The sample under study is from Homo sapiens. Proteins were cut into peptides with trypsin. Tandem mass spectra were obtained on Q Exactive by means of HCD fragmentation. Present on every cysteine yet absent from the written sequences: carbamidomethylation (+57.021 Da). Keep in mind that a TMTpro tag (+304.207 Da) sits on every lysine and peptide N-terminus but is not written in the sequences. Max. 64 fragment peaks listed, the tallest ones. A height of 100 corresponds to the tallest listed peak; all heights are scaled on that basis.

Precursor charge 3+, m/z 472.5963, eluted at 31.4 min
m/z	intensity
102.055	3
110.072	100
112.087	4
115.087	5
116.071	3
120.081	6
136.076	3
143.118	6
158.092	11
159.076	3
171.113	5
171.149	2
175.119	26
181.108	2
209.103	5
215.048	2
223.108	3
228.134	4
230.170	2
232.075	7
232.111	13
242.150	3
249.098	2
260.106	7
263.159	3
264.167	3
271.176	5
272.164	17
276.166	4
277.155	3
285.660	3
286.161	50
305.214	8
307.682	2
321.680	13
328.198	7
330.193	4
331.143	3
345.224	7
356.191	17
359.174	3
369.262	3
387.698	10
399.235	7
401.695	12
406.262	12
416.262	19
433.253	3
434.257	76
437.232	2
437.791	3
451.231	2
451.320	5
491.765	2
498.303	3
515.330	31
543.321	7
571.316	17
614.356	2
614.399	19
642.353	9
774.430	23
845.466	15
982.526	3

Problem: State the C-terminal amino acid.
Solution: Arginine [R].

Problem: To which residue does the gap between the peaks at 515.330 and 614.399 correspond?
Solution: A difference of 99.069 is observed; it matches valine (V), residue mass 99.068.

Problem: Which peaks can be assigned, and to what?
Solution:
ion	m/z
immonium H	110.072
b1	434.257
b2++	286.161
y5	515.330
y1	175.119
y7	774.430
y6	614.399
y4	416.262
b2	571.316
y8	845.466
internal-CV-CO	232.111
b3++	321.680
b4++	401.695
a1	406.262
y1-NH3	158.092
b3	642.353
cleaved tag	305.214
y4-NH3	399.235
y3	345.224
internal-AC	232.075
y3-NH3	328.198
internal-CV	260.106
a2	543.321
internal-VA-CO	143.118
internal-VA	171.113
y2-NH3	271.176
internal-HA	209.103
internal-VAG	228.134
immonium R-NH3	112.087
internal-ACV	331.143
immonium E	102.055
y9	982.526
y5-NH3	498.303
internal-CVV	359.174
b2-H2O++	277.155
internal-AGL	242.150
b5++	451.231
internal-HA-CO	181.108
a3	614.356
y9++	491.765

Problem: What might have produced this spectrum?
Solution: EHACVVAGLR
Posterior probability: 99%
Not ruled out: none

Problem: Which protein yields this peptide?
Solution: Prostamide/prostaglandin F synthase (PRXL2B, Q8TBF2), residues 31 to 40.